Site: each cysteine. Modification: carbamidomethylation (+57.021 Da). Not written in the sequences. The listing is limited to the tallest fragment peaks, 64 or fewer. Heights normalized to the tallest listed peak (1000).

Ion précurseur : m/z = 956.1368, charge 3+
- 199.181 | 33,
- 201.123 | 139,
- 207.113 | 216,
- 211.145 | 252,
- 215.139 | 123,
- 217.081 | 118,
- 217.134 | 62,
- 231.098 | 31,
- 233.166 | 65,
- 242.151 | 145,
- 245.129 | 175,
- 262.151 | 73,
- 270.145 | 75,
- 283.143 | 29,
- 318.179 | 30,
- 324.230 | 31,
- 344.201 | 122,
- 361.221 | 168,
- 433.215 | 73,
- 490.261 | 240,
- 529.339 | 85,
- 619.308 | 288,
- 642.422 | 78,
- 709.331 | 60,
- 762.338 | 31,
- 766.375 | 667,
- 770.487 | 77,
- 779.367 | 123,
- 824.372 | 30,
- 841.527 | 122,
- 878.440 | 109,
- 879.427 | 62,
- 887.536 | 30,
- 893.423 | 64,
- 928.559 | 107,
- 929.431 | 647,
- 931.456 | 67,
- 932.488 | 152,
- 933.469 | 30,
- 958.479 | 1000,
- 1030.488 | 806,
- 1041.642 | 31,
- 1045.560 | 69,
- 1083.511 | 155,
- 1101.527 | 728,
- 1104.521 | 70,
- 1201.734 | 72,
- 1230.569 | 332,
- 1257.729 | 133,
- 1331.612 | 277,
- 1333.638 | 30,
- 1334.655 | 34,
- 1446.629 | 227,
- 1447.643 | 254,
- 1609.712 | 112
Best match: KLSSILQASLSEYDTEATYFEESVR
Confidence in the match: 0.99
Competing matches: n/a
Mods: none
Calculated monoisotopic mass: 2865.3920 Da
Error: -1.2 ppm
Share of listed intensity explained: 65%
Neutral mass: 2865.389 Da
What each peak is:
361.22 y3+
490.26 y4+
619.31 y5+
766.38 y6+
929.43 y7+
1030.49 y8+
1101.53 y9+
1230.57 y10+
1331.61 y11+
1446.63 y12+
1609.71 y13+
529.34 b5+
642.42 b6+
770.49 b7+
841.53 b8+
928.56 b9+
1041.64 b10+
1257.73 b12+
344.20 y3-NH3+
1083.51 y9-H2O+
201.12 internal LS
217.08 internal SE
231.10 internal TE
242.15 internal LQ
1447.64 y12+ isotope

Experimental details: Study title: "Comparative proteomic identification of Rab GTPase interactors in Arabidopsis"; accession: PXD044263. Origin (species): Arabidopsis thaliana. Recorded for this sample: strain: Col-0; material: roots; treatment: naphthyl acetic acid; dose: 5 µM; time: 3 days after treatment (17 days growth); medium: 0.3x Murashige and Skoog, 1% sucrose, liquid; extract: anti-GFP co-immunoprecipitation of crosslinked microsomes. Enzyme: trypsin. Acquisition was done on Q Exactive.